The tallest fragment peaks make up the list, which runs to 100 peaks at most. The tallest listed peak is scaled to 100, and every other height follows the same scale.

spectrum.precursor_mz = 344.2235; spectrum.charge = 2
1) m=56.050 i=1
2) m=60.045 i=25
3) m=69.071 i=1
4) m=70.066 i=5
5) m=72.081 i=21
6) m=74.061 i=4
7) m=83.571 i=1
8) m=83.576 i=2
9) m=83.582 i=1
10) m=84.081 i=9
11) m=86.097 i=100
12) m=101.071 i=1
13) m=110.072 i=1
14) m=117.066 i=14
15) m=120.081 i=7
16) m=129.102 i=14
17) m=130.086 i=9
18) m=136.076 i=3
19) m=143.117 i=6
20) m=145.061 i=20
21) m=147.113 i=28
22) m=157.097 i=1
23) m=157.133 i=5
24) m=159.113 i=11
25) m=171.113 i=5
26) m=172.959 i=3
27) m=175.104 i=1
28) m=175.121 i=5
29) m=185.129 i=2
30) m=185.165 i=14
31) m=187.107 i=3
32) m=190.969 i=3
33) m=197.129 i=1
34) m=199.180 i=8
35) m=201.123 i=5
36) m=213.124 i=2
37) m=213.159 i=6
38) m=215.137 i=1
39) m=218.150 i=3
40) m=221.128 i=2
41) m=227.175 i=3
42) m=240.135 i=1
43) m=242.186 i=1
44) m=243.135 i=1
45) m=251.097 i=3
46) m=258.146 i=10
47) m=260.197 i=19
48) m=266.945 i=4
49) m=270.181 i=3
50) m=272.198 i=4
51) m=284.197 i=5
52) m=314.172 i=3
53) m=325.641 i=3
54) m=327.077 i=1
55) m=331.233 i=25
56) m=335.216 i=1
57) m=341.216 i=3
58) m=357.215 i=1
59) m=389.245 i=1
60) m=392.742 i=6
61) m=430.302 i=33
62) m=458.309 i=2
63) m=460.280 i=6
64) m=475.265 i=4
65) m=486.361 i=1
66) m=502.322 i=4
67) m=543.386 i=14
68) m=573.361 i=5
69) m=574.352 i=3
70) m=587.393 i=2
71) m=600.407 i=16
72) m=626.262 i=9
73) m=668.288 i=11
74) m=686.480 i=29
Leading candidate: SGLVALK, probability 99%
Chemical formula: C31H58N8O9
Calculated mass: 686.4327 Da
Bonds covered: 6 of 6
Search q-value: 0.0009
Annotated peaks: 60.045: a1; 72.081: V immonium; 84.081: K-NH3 immonium; 86.097: L/I immonium; 117.066: a2; 129.102: y1-H2O; 130.086: y1-NH3; 143.117: int GL-CO; 145.061: b2; 147.113: y1; 157.133: int AL-CO; 171.113: int GL; 185.129: int AL; 185.165: int LV-CO; 213.159: int LV; 240.135: b3-H2O; 242.186: y2-H2O; 258.146: b3; 260.197: y2; 270.181: int GLV; 272.198: y5 2+; 284.197: int LVA; 331.233: y3; 335.216: parent-H2O 2+; 341.216: int GLVA; 357.215: b4; 430.302: y4; 543.386: y5; 600.407: y6

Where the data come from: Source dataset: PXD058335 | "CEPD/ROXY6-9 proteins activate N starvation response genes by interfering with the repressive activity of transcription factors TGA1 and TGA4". Species of origin: Arabidopsis thaliana. Sample conditions: strain: Col-0; material: root; treatment: biotin 150 µM, 1 h; extract: streptavidin pull-down of biotinylated proteins. For digestion, trypsin was used. Instrument of acquisition: Q Exactive HF. Fragment peaks have been charge-reduced to 1+ wherever their charge could be determined.